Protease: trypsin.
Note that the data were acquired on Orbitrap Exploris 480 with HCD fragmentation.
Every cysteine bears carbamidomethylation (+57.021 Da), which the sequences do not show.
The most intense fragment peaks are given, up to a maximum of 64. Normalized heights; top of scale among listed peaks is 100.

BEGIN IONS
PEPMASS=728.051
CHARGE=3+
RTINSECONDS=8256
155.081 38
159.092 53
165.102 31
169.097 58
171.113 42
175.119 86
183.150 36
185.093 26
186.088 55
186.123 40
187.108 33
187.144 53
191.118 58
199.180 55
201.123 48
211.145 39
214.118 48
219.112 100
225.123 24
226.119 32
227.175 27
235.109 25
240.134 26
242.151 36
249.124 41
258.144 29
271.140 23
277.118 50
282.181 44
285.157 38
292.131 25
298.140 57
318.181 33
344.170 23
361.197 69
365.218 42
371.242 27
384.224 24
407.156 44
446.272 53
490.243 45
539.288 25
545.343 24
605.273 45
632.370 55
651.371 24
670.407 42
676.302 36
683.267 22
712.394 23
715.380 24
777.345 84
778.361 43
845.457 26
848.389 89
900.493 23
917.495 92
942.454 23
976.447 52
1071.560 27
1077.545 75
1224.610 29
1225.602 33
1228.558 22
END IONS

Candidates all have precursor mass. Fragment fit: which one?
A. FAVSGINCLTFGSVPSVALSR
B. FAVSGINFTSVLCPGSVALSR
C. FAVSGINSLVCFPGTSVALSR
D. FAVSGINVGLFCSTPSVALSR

D. The number of matched b and y ions is 7 for A, 6 for B, 6 for C and 11 for D.

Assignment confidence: 99%
Assignments:
y1: 175.119
a2: 191.118
b2: 219.112
internal-AVS-H2O: 240.134
internal-AVS: 258.144
internal-NVG: 271.140
internal-GIN: 285.157
b3: 318.181
y7++: 365.218
internal-GINV: 384.224
y4: 446.272
y5: 545.343
y6: 632.370
y7-NH3: 712.394
b9: 845.457
y9-NH3: 900.493
y9: 917.495
y10: 1077.545
y11: 1224.610